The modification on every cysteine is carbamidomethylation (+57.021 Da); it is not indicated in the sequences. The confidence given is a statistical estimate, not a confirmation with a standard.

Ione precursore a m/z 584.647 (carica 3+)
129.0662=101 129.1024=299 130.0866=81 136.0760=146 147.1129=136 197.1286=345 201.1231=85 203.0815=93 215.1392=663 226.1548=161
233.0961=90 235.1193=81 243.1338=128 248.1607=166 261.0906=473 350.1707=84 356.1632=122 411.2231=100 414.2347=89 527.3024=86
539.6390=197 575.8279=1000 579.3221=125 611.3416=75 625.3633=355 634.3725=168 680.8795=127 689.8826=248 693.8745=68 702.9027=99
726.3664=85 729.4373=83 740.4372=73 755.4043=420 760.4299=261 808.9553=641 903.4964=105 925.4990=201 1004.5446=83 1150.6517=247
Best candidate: EIMEVPKAKDTVYTK, probability 99%
Calculated monoisotopic mass: 1750.9175 Da
Bond coverage: 11 of 14
Source protein: Beta-casein (CSN2, P05814)
Observed mass: 1750.919 Da
Order not shown by the fragments: E1-I2, A8-K9, T11-V12
Fragment annotation:
  129.1024 y1-H2O
  130.0866 y1-NH3
  136.0760 Y immonium
  147.1129 y1
  197.1286 internal VP
  201.1231 internal TV
  215.1392 a2
  226.1548 internal PK
  233.0961 internal ME-CO
  243.1338 b2
  248.1607 y2
  261.0906 internal ME
  356.1632 b3-H2O
  411.2231 y3
  527.3024 y9++
  575.8279 y10++
  611.3416 y5
  625.3633 y11++
  680.8795 y12-H2O++
  689.8826 y12++
  726.3664 y6
  755.4043 y13++
  925.4990 y8
  1150.6517 y10

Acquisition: The sample was sourced from Homo sapiens. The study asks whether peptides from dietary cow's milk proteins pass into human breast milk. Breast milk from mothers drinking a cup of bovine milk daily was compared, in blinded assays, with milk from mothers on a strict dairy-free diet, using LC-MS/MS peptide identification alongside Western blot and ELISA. How were the ions fragmented? By HCD.